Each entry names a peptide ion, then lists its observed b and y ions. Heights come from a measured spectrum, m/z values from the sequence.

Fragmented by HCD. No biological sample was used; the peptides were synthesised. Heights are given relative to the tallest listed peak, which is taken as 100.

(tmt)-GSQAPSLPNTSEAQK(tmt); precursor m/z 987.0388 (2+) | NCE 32
287.192 7 b1
374.224 14 b2
376.276 29 y1
502.282 50 b3
504.334 14 y2
573.319 93 b4
575.371 29 y3
704.414 7 y4
757.404 29 b6
791.446 14 y5
870.488 64 b7
892.494 7 y6
1103.589 100 y8
1216.673 7 y9
1398.706 7 b12
1400.758 57 y11
1471.795 14 y12

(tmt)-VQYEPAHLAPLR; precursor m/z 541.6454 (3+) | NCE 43
175.119 36 y1
288.203 3 y2
329.239 37 b1
353.722 13 y6++
385.256 23 y3
437.767 1 y8++
456.293 60 y4
457.297 100 b2
527.780 5 b7++
569.377 59 y5
620.361 43 b3
706.436 18 y6
749.403 48 b4
777.473 10 y7
846.456 12 b5
874.526 13 y8
917.493 19 b6
1166.632 2 y10

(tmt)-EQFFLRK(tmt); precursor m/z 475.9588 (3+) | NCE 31
266.692 6 y2++
323.234 12 y3++
359.213 35 b1
376.276 86 y1
396.768 9 y4++
470.303 23 y5++
487.271 100 b2
525.800 32 b6++
532.377 2 y2
534.332 78 y6++
645.461 1 y3
781.408 73 b4
792.529 2 y4
894.492 17 b5
939.598 1 y5
1067.656 1 y6

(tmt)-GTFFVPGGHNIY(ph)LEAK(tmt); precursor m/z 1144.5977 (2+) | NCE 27
287.192 3 b1
376.276 20 y1
388.239 4 b2
447.313 9 y2
535.308 7 b3
576.355 4 y3
682.376 22 b4
689.440 4 y4
754.379 10 y11++
781.445 100 b5
921.445 3 b14++
932.469 5 y5
950.982 3 y14++
1001.505 5 y15++
1045.553 3 y6
1129.599 5 b9
1159.596 5 y7
1243.642 3 b10
1296.655 4 y8
1353.677 4 y9
1410.698 6 y10
1507.751 54 y11
1606.819 5 y12

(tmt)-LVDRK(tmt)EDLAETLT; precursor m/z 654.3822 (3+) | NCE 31
120.066 49 y1
233.150 26 y2
343.254 5 b1
442.323 3 b2
557.350 23 b3
657.893 92 b7++
702.898 23 y10++
714.435 5 b8++
749.953 21 b9++
814.475 80 b10++
864.998 100 b11++
921.540 33 b12++

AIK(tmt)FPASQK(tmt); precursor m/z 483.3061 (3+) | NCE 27
185.128 10 b2
271.697 26 b3++
296.187 4 y3++
345.231 5 b4++
376.276 45 y1
380.232 90 y5++
393.757 12 b5++
429.276 12 b6++
453.766 14 y6++
472.792 9 b7++
504.334 30 y2
542.386 100 b3
591.366 74 y3
632.395 35 y7++
662.403 36 y4
689.455 45 b4
759.456 98 y5

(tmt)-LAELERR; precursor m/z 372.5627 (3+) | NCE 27
166.114 65 y2++
175.119 30 y1
230.635 4 y3++
287.177 100 y4++
331.220 6 y2
343.254 18 b1
351.698 2 y5++
387.217 7 y6++
414.291 36 b2
460.263 5 y3
471.285 24 b6++
543.334 69 b3
573.347 2 y4
656.418 7 b4
702.389 2 y5
785.461 17 b5

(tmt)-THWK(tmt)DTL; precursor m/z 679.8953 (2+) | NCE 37
331.218 43 b1
468.277 30 b2
506.311 18 b4++
514.790 11 y6++
563.824 100 b5++
614.348 12 b6++
654.356 10 b3
705.434 21 y4
891.514 18 y5
1028.573 13 y6

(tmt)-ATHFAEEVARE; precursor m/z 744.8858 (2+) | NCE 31
301.207 71 b1
304.162 11 y2
375.199 11 y3
379.213 6 b5++
402.255 54 b2
443.735 24 b6++
474.267 49 y4
508.256 86 b7++
539.314 47 b3
557.790 35 b8++
593.309 24 b9++
594.786 10 y10++
603.310 45 y5
671.359 100 b10++
686.382 31 b4
732.352 12 y6
757.419 17 b5
803.389 36 y7
886.462 36 b6
950.458 38 y8
1015.505 30 b7
1087.517 35 y9
1114.573 10 b8
1188.564 38 y10